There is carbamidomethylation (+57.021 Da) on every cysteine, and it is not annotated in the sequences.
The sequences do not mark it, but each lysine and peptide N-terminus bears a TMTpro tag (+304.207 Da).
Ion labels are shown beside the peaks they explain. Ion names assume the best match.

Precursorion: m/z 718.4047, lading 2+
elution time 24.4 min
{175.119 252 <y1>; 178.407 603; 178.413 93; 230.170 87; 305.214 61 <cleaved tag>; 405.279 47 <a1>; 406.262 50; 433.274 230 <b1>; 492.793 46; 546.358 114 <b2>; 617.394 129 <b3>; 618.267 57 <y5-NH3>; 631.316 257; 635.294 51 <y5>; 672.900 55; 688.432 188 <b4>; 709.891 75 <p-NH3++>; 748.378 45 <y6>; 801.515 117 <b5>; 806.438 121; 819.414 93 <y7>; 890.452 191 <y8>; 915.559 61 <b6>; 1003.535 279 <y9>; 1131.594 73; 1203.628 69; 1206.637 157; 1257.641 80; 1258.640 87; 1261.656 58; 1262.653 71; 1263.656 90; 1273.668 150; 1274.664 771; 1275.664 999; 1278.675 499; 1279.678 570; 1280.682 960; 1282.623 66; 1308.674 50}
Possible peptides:
#1 QLAALNCSVR [very high]
Precursor error: +0.7 ppm | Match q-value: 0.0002 | Organism: Homo sapiens | Measured neutral mass: 1434.795 Da

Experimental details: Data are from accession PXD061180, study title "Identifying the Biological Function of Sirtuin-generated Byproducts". The analysed material came from Homo sapiens. Proteins were subjected to digestion with trypsin. The spectra come from Orbitrap Fusion Lumos, and fragmentation was by HCD.